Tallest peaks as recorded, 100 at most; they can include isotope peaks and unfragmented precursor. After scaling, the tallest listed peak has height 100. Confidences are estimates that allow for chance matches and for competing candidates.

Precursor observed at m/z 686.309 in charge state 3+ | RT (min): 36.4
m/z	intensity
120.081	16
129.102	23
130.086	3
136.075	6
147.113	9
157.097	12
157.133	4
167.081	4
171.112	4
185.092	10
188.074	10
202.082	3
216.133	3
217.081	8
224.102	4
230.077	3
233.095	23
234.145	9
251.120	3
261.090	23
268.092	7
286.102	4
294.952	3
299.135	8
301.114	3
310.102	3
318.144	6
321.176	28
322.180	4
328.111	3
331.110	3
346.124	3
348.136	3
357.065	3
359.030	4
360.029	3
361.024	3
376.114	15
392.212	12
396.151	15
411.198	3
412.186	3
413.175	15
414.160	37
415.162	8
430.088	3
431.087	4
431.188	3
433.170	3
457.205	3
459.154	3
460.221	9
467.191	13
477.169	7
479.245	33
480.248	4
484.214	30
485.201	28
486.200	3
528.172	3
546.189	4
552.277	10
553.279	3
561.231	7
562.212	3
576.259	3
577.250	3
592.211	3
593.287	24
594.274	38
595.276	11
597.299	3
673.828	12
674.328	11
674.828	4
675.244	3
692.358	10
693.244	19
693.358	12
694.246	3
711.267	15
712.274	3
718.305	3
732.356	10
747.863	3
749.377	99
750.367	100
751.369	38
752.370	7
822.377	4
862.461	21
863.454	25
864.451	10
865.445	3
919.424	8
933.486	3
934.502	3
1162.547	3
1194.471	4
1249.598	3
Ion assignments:
  147.113 y(1) +K
  234.145 y(2) +S
  321.176 y(3) +S
  392.212 y(4) +A
  479.245 y(5) +S
  593.287 y(6) +N
  692.358 y(7) +V
  749.377 y(8) +G
  862.461 y(9) +I
  1249.598 y(14)
  673.828 y(15)(2+) +P
  261.090 b(2) +ME
  376.114 b(3) +D
  477.169 b(4) +T
  711.267 b(6) +SF
  129.102 y(1)-H2O
  130.086 y(1)-NH3
  216.133 y(2)-H2O
  576.259 y(6)-NH3
  732.356 y(8)-NH3
  459.154 b(4)-H2O
  546.189 b(5)-H2O
  233.095 a(2)
  157.097 int GV
  167.081 int PS-H2O
  171.112 int IG
  185.092 int PS
  202.082 int NS
  217.081 int DT
  230.077 int GGN(+0.98)
  299.135 int PSGG
  301.114 int GGN(+0.98)A
  328.111 int EDT-H2O
  346.124 int EDT
  414.160 int PSGGN(+0.98)
  485.201 int PSGGN(+0.98)A
  120.081 imm. F
  322.180 y(3) isotope
  415.162 int PSGGN(+0.98) isotope
  480.248 y(5) isotope
  486.200 int PSGGN(+0.98)A isotope
  674.328 y(15)(2+) isotope
  674.828 y(15)(2+) 2nd isotope
  712.274 b(6) isotope
Top candidate: MEDTSFPSGGN(+0.98)AIGVNSASSK
Certainty: 85%
Other contenders: MEDTSFPSGGNAIGVN(+0.98)SASSK (5%)
Modifications: deamidation on N11; Intensity explained: 53%; Bond coverage: 14 of 20; Source protein: Protein enabled homolog (ENAH, Q8N8S7); Position in protein: 407-427; Residues the ladder does not order: M1-E2, S5-F6, S8-A12

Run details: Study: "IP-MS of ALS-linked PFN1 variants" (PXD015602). This one is from Homo sapiens. Immunoprecipitates run briefly into a 4-20% gel, single band excised, reduced, alkylated, in-gel trypsin digested; nanoLC (C18AQ, 60 min gradient) on Q Exactive, positive ESI, top-10 DDA with HCD. Peptides were generated by digestion with trypsin. Spectra were acquired by HCD fragmentation; the instrument was Q Exactive.